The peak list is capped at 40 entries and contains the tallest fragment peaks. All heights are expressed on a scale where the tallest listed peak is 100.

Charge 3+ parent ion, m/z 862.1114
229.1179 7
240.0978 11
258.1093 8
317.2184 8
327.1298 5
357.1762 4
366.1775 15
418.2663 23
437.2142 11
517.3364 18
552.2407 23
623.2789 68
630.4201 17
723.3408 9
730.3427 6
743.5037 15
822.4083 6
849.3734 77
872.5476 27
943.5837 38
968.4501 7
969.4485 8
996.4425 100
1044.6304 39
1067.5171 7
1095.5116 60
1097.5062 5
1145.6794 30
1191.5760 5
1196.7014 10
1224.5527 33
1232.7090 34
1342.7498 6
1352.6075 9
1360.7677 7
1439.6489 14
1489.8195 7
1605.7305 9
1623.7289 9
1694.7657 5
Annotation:
y3 317.2184
y4 418.2663
y5 517.3364
y6 630.4201
y7 743.5037
y8 872.5476
y9 943.5837
y10 1044.6304
y11 1145.6794
y12 1232.7090
y13 1360.7677
y14 1489.8195
b2 229.1179
b3 366.1775
b4 437.2142
b5 552.2407
b6 623.2789
b8 849.3734
b9 996.4425
b10 1095.5116
b11 1224.5527
b12 1352.6075
b13 1439.6489
y13-H2O 1342.7498
b15-H2O 1623.7289
b16-H2O 1694.7657
b18-NH3(2+) 969.4485
a9 968.4501
a10 1067.5171
int(EQ-H2O) 240.0978
int(EQ) 258.1093
int(VEQ) 357.1762
int(PEFVEQ) 730.3427
Top candidate: (fo)-SIHADAPEFVEQSTTAEILVTGIK
P(correct): 0.75
Next best: S(fo)IHADAPEFVEQSTTAEILVTGIK (prob. 0.10)
Localization is not certain.
Source protein: ATP synthase subunit beta (SMACR_04164, A0A8S8ZKG8)
Precursor neutral mass: 2583.312 Da

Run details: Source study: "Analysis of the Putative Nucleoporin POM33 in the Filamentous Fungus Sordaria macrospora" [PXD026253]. The origin of the sample is Sordaria macrospora. Experimental condition: material: mycelium; medium: biomalt maize medium (BMM), liquid; time: 3 days growth; extract: anti-TagRFP-T pulldown, in-gel tryptic digest. Proteins were digested with trypsin. Acquisition was done on Q Exactive HF. Multiply charged fragments may be listed at their singly charged m/z, since the data were charge-deconvoluted.